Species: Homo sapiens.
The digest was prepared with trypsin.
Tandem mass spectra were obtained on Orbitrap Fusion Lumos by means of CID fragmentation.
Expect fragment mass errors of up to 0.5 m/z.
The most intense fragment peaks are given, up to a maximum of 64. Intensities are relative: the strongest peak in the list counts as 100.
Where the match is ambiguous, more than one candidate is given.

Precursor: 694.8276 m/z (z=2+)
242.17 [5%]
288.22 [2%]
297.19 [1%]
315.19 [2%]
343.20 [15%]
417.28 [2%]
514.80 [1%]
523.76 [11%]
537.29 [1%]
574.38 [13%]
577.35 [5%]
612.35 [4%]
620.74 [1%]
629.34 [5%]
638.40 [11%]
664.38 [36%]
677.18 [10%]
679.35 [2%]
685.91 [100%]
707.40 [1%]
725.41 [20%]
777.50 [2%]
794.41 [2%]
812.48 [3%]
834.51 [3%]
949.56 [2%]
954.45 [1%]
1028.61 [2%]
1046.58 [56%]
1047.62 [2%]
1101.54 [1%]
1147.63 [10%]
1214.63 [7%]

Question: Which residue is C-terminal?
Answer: It is arginine (R).

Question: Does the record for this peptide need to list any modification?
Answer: Yes, the peptide has acetylation on the N-terminus and carbamidomethylation on C9.

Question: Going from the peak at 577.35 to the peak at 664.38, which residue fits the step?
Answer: Observed difference: 87.03. Matching residue: serine (S). Residue mass: 87.03.

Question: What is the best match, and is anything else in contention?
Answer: (+42.01)-AQTPDGISC(+57.02)ELR
How sure: 99%

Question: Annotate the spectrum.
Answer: 417.28 = y3, 577.35 = y4, 664.38 = y5, 834.51 = y7, 1046.58 = y9, 523.76 = y9^2, 1147.63 = y10, 574.38 = y10^2, 638.40 = y11^2, 242.17 = b2, 343.20 = b3, 612.35 = b6, 725.41 = b7, 812.48 = b8, 1101.54 = b10, 1214.63 = b11, 629.34 = y11-18^2, 537.29 = b5-18, 707.40 = b7-18, 794.41 = b8-18, 954.45 = b9-18, 685.91 = prec-18^2, 1047.62 = y9 iso1